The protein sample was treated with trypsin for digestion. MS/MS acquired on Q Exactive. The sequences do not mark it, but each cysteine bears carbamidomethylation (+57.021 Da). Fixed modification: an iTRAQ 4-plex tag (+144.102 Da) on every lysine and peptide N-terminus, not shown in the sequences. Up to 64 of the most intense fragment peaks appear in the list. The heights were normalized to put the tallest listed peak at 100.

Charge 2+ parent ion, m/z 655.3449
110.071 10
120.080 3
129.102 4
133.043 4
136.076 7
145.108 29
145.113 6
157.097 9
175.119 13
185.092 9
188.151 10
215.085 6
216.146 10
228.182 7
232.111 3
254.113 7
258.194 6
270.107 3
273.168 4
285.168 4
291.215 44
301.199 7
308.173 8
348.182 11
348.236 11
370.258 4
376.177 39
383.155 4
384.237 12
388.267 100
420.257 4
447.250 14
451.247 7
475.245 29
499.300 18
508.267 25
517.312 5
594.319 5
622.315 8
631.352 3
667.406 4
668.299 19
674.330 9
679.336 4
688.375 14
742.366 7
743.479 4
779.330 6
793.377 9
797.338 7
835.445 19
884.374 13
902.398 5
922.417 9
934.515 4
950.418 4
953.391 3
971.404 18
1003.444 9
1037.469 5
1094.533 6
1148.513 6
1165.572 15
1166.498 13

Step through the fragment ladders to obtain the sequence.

Converting the precursor at m/z 655.3449 (2+) to neutral mass gives 1308.675 Da.

y ladder, starting at 19.018 for water plus a proton, read from the C-terminus:
y1 291.215: +272.197 = K(+144.10)
y2 388.267: +97.052 = P
y3 517.312: +129.045 = E
y4 631.352: +114.040 = N
y5 688.375: +57.023 = G
y6 835.445: +147.070 = F
y7 934.515: +99.070 = V
y8 1094.533: +160.018 = C(+57.02)
Difference between MH+ and the last y ion: 215.15 = A with the terminal +144.10

b series, read from the N-terminus, starting from a proton (1.007):
b1 216.146: +215.139 = A with the terminal +144.10
b2 376.177: +160.031 = C(+57.02)
b3 475.245: +99.068 = V
b4 622.315: +147.070 = F
b5 679.336: +57.021 = G
b6 793.377: +114.041 = N
b7 922.417: +129.040 = E
End of the b ladder to MH+ - H2O: 369.25 = a gap, perhaps K(+144.10) + P

The peptide in the match is ACVFGNEPK, at 1308.674 Da by calculation.

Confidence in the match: 99%
Assigned peaks: [(120.080, "imm. F"), (133.043, "imm. C(cam)"), (145.108, "whole tag"), (188.151, "a1"), (216.146, "b1"), (291.215, "y1"), (348.182, "a2"), (370.258, "y2-18"), (376.177, "b2"), (388.267, "y2"), (447.250, "a3"), (475.245, "b3"), (499.300, "y3-18"), (517.312, "y3"), (594.319, "a4"), (622.315, "b4"), (631.352, "y4"), (679.336, "b5"), (688.375, "y5"), (793.377, "b6"), (835.445, "y6"), (922.417, "b7"), (934.515, "y7"), (1094.533, "y8")]